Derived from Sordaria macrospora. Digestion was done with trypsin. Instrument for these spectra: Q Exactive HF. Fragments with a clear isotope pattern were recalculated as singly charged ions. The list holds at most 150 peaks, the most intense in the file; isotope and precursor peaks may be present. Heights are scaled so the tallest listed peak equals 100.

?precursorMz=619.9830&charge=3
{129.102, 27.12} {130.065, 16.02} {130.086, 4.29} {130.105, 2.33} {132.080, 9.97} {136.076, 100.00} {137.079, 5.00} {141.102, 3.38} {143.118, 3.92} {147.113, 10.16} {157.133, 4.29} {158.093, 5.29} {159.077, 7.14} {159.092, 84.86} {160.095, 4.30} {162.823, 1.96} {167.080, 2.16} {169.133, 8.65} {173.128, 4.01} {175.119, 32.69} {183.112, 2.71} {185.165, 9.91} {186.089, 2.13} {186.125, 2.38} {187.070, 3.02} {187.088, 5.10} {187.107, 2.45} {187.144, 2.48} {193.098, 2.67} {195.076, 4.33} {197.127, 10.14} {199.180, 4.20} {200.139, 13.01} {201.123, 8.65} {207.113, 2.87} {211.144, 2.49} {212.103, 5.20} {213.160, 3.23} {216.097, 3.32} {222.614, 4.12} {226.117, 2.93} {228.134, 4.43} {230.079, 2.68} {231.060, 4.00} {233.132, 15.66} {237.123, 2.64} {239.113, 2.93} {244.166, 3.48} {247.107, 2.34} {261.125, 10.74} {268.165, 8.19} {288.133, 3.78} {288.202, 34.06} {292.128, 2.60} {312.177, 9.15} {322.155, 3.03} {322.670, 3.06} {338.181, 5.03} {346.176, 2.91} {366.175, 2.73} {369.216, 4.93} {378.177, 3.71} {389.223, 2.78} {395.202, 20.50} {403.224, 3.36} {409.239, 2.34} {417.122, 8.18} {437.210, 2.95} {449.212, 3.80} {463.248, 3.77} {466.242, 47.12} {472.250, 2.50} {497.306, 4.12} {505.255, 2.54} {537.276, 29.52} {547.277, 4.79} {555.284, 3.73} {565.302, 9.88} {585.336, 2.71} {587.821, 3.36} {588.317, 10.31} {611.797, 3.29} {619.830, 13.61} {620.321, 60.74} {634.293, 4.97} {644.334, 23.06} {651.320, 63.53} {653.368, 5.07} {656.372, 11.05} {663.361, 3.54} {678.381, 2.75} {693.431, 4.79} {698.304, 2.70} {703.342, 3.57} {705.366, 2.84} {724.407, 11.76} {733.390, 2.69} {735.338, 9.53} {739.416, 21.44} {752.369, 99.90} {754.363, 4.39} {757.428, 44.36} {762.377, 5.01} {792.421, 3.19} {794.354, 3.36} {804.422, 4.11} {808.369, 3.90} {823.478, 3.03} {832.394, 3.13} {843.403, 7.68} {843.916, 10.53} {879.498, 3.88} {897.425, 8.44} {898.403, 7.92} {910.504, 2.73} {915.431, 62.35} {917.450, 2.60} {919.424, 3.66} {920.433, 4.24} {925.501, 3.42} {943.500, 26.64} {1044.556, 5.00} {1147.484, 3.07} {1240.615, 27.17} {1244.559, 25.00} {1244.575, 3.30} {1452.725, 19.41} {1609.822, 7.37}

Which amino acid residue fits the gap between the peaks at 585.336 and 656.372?
The gap amounts to 71.036; the matching residue is alanine (A) at residue mass 71.037.

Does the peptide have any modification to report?
Yes (oxidation on M1).

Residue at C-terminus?
R, that is, arginine.

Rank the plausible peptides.
1. M[Oxidation]LKPVATWYTNAAGYR (99%)

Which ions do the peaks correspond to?
136.076  Y immonium
137.079  Y immonium isotope
158.093  y1-NH3
159.092  W immonium
160.095  W immonium isotope
175.119  y1
186.089  NA internal
197.127  b2-CH4SO
216.097  TN internal
233.132  a2
261.125  b2
268.165  PVA internal
288.133  TW internal
292.128  AGY internal
338.181  y2
378.177  y3-NH3
389.223  b3
395.202  y3
449.212  y4-NH3
463.248  b8-H2O^2
466.242  y4
472.250  b8^2
537.276  y5
585.336  b5
634.293  y6-NH3
651.320  y6
656.372  b6
693.431  b7-CH4SO
735.338  y7-NH3
739.416  b7-H2O
752.369  y7
757.428  b7
897.425  y8-H2O
898.403  y8-NH3
915.431  y8
925.501  b8-H2O
943.500  b8

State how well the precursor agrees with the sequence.
Theoretical m/z = 619.9821, thus error = +1.5 ppm.

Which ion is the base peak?
mz=136.076; ion=Y immonium; description=the immonium ion of tyrosine

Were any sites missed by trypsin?
No missed sites.